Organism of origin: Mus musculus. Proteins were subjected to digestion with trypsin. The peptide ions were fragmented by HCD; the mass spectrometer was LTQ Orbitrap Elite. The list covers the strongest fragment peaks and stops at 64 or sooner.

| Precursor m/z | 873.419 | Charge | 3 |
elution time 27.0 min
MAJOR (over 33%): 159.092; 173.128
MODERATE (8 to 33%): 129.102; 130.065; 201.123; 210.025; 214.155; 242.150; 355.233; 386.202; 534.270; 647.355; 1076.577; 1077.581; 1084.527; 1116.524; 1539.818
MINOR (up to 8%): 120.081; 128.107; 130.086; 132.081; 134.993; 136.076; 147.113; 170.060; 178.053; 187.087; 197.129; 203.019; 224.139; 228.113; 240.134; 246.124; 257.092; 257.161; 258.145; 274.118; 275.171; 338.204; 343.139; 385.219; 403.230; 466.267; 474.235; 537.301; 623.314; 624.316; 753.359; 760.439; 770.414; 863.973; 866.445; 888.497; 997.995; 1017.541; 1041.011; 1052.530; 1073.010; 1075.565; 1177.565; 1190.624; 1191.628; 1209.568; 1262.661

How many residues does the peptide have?
Residues: 23.

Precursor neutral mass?
2617.235 Da; that is (m/z − 1.00728) times 3.

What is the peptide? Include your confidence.
1. SIWSSSM(ox)M(ox)HPGPSALEQLLMQQK: 98%

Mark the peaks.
{"y1-H2O": 129.102, "y1-NH3": 130.086, "y1": 147.113, "imm W": 159.092, "a2": 173.128, "b2": 201.123, "internal-QL-CO": 214.155, "internal-QL": 242.150, "internal-WS-CO": 246.124, "y2-H2O": 257.161, "y2-NH3": 258.145, "internal-WS": 274.118, "y2": 275.171, "internal-QLL": 355.233, "y3-H2O": 385.219, "y3-NH3": 386.202, "y3": 403.230, "b4": 474.235, "y4": 534.270, "y5": 647.355, "y6": 760.439, "y14++": 770.414, "y7": 888.497, "y8": 1017.541, "y19-CH4SO++": 1041.011, "y19++": 1073.010, "y20-CH4SO++": 1084.527, "y20++": 1116.524, "y21-CH4SO++": 1177.565, "y21++": 1209.568, "y14": 1539.818}

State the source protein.
Nonsense-mediated mRNA decay factor SMG7 (Smg7, Q5RJH6), residues 1102 to 1124.

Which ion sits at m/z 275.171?
m/z 275.171 corresponds to y2, i.e. the last 2 residues (QK), charge 1+.

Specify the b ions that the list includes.
b2 and b4.

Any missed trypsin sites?
Zero.